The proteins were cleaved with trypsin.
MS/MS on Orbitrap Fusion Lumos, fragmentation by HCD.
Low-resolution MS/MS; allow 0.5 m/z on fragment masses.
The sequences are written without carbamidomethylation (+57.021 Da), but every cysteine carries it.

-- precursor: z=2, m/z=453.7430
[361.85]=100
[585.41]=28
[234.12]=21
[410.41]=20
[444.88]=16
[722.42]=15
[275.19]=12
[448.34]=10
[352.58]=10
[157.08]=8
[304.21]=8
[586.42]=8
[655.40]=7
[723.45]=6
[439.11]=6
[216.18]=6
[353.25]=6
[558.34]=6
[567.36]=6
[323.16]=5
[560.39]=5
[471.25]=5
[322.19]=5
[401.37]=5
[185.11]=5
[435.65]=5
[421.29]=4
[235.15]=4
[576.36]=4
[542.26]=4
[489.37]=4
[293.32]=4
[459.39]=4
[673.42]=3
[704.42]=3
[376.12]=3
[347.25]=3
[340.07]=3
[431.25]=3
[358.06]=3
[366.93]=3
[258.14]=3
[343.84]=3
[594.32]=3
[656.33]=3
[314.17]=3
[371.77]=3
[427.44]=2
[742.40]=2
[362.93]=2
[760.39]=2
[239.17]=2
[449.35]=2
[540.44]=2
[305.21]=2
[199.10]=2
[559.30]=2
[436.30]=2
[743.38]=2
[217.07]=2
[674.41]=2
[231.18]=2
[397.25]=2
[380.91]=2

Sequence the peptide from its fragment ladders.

A neutral mass of 905.471 Da follows from the precursor at m/z 453.7430 with charge 2+.

Starting from water plus a proton (19.018), the y series reads from the C-terminus:
y2 234.12: +215.10 = a gap, perhaps K/Q + S, or N + T
y3 347.25: +113.13 = L/I
y4 448.34: +101.09 = T
y5 585.41: +137.07 = H
y6 722.42: +137.01 = H
From the last y ion to the whole peptide (MH+): 184.06 = a gap, perhaps A + L/I, or P + S

From a start of one proton (1.007), the b ions read from the N-terminal end:
b2 185.11: +184.10 = a gap, perhaps A + L/I, or P + S
b3 322.19: +137.08 = H
b5 560.39: +238.20 = a gap, perhaps H + T
b6 673.42: +113.03 = L/I
b7 760.39: +86.97 = S
From the final b ion to the full peptide (MH+, water subtracted): 128.08 = K/Q

Partial sequence: (184.10 Da)HHTLS(K/Q). Read L as L or I.

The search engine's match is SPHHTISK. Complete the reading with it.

184.10 Da is SP, whose residues add up to 184.085.
Calculated mass 905.472 Da; observed 905.471 Da.

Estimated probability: 99%
Annotated peaks:
* 234.12 = y2
* 347.25 = y3
* 448.34 = y4
* 585.41 = y5
* 722.42 = y6
* 361.85 = y6 2+
* 410.41 = y7 2+
* 185.11 = b2
* 322.19 = b3
* 560.39 = b5
* 673.42 = b6
* 760.39 = b7
* 567.36 = y5-H2O
* 704.42 = y6-H2O
* 304.21 = b3-H2O
* 542.26 = b5-H2O
* 655.40 = b6-H2O
* 742.40 = b7-H2O
* 157.08 = a2
* 444.88 = prec-H2O 2+
* 449.35 = y4 isotope
* 586.42 = y5 isotope
* 656.33 = b6-H2O isotope
* 723.45 = y6 isotope